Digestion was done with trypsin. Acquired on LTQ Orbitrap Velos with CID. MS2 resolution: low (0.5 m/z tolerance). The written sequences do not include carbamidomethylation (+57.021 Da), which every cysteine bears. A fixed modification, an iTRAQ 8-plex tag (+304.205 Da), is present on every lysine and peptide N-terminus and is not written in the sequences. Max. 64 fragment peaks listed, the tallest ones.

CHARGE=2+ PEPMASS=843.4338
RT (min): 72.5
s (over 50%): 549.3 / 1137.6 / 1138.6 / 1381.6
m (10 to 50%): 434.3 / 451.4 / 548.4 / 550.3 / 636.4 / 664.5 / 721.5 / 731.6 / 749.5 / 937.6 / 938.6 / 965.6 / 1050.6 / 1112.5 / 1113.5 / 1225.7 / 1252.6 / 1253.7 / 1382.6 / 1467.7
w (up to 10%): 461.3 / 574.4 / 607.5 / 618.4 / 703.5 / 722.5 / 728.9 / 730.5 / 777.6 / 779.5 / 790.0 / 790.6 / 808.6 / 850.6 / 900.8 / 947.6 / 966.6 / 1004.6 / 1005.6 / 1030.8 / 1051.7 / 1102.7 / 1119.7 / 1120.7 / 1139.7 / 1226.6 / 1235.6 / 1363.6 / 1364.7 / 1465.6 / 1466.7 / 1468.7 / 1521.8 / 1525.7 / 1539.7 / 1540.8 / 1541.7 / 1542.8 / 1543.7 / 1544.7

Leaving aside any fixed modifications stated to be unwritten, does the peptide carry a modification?
Modifications to report: none.

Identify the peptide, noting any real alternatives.
EDSISEFLSQAR - 0.99

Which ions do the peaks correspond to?
y4 at 461.3; y5 at 574.4; y6 at 721.5; y7 at 850.6; y8 at 937.6; y9 at 1050.6; y10 at 1137.6; y11 at 1252.6; b1 at 434.3; b2 at 549.3; b3 at 636.4; b4 at 749.5; b6 at 965.6; b7 at 1112.5; b8 at 1225.7; y6-H2O at 703.5; y10-H2O at 1119.7; y11-NH3 at 1235.6; b3-H2O at 618.4; b4-H2O at 731.6; b6-H2O at 947.6; a5 at 808.6; b2 isotope at 550.3; y6 isotope at 722.5; y8 isotope at 938.6; b6 isotope at 966.6; y9 isotope at 1051.7; b7 isotope at 1113.5; y10 isotope at 1138.6; b8 isotope at 1226.6; y11 isotope at 1253.7

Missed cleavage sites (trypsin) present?
It has none.

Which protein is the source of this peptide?
G patch domain containing 1 (Gpatch1, A0ABK0L2T3, Rattus norvegicus), residues 693 to 704.

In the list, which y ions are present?
y4, y5, y6, y7, y8, y9, y10 and y11.